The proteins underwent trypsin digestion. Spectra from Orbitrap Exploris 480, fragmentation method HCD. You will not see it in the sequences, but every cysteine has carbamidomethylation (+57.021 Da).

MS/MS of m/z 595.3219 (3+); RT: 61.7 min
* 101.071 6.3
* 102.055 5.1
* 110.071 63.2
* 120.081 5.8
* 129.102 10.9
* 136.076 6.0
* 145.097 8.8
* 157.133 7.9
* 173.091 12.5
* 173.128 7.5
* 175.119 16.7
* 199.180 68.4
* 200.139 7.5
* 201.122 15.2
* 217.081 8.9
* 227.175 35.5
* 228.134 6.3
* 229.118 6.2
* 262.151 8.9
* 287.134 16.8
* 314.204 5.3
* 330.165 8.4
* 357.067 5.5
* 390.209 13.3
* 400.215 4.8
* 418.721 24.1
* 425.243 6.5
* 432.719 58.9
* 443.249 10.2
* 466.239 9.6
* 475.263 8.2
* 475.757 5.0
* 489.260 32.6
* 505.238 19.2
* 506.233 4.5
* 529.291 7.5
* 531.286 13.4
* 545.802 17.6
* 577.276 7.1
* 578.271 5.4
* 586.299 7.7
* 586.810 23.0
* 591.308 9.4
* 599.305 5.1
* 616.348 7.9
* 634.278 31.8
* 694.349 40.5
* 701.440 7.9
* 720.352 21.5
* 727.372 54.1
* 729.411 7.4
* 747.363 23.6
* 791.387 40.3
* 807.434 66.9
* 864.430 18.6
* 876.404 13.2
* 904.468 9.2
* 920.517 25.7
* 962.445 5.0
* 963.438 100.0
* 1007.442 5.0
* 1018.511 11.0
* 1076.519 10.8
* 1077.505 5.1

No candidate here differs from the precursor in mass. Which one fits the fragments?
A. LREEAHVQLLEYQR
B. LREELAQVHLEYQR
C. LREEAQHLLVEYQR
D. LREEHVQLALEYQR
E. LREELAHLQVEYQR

Option C: LREEAQHLLVEYQR. Matched b and y ions stand at 4 for A, 2 for B, 11 for C, 3 for D and 4 for E.

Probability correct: 0.99
Ion assignments: imm(Q) (101.071) | imm(E) (102.055) | imm(H) (110.071) | imm(Y) (136.076) | y1 (175.119) | b7²⁺ (432.719) | y3 (466.239) | b8²⁺ (489.260) | y8²⁺ (529.291) | b9²⁺ (545.802) | y4-H2O (577.276) | y5 (694.349) | b6 (727.372) | y6 (807.434) | b7 (864.430) | y7 (920.517)
Probable co-eluting peptide: TANLAETLDSR/2 at m/z 595.81, with b2 (173.091) | y2 (262.151) | b3 (287.134) | b4 (400.215) | y5 (591.308) | y6 (720.352) | y7 (791.387) | y8 (904.468) | y9 (1018.511)